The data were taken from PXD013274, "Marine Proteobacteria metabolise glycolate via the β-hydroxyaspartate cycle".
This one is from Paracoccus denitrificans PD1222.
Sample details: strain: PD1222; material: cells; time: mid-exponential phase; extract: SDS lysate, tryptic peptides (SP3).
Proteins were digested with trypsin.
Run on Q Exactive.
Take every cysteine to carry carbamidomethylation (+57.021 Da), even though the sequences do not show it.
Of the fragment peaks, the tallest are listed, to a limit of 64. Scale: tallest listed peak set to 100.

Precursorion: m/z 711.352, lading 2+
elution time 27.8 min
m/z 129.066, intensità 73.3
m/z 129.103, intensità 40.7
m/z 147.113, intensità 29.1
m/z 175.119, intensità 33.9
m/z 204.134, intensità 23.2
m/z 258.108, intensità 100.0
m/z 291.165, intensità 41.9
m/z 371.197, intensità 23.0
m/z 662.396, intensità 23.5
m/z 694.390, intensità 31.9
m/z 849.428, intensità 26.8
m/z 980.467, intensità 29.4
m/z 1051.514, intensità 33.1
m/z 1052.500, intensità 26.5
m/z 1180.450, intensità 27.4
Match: GAELAMKEVSDSGK
ID confidence: 99%
Modifications: none | Chemical formula: C58H100N16O23S | Backbone bonds with an ion: 8 of 13 | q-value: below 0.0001 | Measured neutral mass: 1420.689 Da | Residues whose order the peaks leave open: G1-A2, K7-D11
Fragment annotation:
* 258.108 = b3
* 129.066 = b2
* 291.165 = y3
* 129.103 = y1-H2O
* 1051.514 = y10
* 980.467 = y9
* 147.113 = y1
* 849.428 = y8
* 204.134 = y2
* 371.197 = b4